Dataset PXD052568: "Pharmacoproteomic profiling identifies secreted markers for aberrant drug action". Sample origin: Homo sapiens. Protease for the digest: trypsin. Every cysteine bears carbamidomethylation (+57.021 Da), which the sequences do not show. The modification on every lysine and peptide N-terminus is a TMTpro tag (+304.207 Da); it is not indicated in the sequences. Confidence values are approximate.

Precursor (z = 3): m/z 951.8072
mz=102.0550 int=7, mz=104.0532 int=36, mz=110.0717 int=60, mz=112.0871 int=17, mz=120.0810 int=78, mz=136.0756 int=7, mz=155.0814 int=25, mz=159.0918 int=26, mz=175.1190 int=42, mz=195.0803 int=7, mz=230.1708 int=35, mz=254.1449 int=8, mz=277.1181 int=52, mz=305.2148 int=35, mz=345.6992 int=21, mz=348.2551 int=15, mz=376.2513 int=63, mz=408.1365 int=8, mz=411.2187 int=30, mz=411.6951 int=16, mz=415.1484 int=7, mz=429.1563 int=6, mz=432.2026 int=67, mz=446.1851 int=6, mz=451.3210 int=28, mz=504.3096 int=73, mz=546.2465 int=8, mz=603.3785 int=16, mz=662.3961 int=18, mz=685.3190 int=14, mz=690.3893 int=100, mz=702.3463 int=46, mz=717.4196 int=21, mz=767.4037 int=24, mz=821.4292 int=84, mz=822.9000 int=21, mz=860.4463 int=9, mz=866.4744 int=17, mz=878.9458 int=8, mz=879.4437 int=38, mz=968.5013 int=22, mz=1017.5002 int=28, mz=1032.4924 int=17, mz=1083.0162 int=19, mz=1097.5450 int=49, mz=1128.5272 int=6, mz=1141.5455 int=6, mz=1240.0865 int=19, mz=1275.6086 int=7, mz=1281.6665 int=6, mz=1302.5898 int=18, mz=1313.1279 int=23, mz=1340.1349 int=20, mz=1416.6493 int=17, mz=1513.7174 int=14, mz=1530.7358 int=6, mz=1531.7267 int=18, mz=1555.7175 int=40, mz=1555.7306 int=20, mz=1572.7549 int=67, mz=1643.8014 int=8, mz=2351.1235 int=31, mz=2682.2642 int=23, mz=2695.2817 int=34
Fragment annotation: 175.1190 = y1, 432.2026 = y3, 702.3463 = y5, 1572.7549 = y14, 1643.8014 = y15, 878.9458 = y16++, 376.2513 = b1, 504.3096 = b2, 690.3893 = b3, 821.4292 = b4, 968.5013 = b5, 1097.5450 = b6, 1281.6665 = b8, 685.3190 = y5-NH3, 1128.5272 = y9-NH3, 1302.5898 = y11-NH3, 1555.7306 = y14-NH3, 348.2551 = a1, 662.3961 = a3, 155.0814 = PG internal, 277.1181 = FE internal, 446.1851 = QWM internal, 102.0550 = imm E, 104.0532 = imm M, 112.0871 = imm R-NH3, 120.0810 = imm F, 159.0918 = imm W, 305.2148 = tag ion
Leading candidate: AQWMFELAPGVSSSNLENRPCR, 0.99
Formula: C117[13C]7H194N34[15N]2O37S2; Theoretical neutral mass: 2852.4023 Da; Precursor error: -0.9 ppm; Intensity explained: 59%; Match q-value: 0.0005; Protein: F-box only protein 9 (FBXO9, Q9UK97); Species: Homo sapiens; Precursor neutral mass: 2852.400 Da; Order not fixed by the main ion series: P9-E17, N18-R19, P20-C21